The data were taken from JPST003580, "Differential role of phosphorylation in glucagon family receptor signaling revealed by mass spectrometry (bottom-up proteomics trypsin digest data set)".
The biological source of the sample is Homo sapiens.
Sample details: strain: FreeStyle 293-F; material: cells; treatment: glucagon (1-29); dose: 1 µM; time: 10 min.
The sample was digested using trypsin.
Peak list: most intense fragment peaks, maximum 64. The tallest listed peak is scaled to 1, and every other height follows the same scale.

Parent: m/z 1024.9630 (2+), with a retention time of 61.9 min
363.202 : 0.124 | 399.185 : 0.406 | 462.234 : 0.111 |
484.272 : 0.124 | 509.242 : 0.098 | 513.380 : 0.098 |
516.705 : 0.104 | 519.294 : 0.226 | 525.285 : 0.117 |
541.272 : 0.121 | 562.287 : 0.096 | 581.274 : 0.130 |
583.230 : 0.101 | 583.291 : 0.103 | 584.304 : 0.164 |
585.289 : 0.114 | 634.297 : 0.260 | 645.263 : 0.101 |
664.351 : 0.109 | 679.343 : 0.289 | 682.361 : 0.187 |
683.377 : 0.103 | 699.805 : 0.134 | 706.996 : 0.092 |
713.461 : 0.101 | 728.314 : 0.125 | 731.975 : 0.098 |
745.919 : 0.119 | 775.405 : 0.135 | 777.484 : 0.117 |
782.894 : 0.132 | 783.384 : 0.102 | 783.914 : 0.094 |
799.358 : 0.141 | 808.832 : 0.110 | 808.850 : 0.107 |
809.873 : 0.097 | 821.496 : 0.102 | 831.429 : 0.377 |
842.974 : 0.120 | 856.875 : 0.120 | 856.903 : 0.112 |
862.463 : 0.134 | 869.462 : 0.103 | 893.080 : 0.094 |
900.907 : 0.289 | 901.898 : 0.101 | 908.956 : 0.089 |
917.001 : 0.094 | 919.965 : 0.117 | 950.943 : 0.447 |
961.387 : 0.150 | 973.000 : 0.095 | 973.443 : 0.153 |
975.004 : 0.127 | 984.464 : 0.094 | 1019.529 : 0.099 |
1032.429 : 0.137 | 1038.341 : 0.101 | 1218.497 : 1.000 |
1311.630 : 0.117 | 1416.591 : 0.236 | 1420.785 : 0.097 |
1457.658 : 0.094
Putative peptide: HLC[+57.0215]GDTNYAWPTAEIAVM, 0.90
PTMs: carbamidomethylation on C3
Molecular formula: C90H133N23O28S2
Calculated mass: 2047.9132 Da
Mass error: -0.8 ppm
Share of listed intensity explained: 33%
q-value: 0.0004
Measured neutral mass: 2047.911 Da
Specificity: one end was not made by the enzyme
Peak annotations: 562.287 (y(5)); 831.429 (y(8)); 583.230 (b(5)); 961.387 (b(8)); 1032.429 (b(9)); 516.705 (b(9)^2); 1218.497 (b(10)); 1416.591 (b(12)); 808.850 (b(14)^2); 900.907 (b(16)^2); 699.805 (b(12)-H2O^2); 856.875 (b(15)-NH3^2); 399.185 (internal PTAE)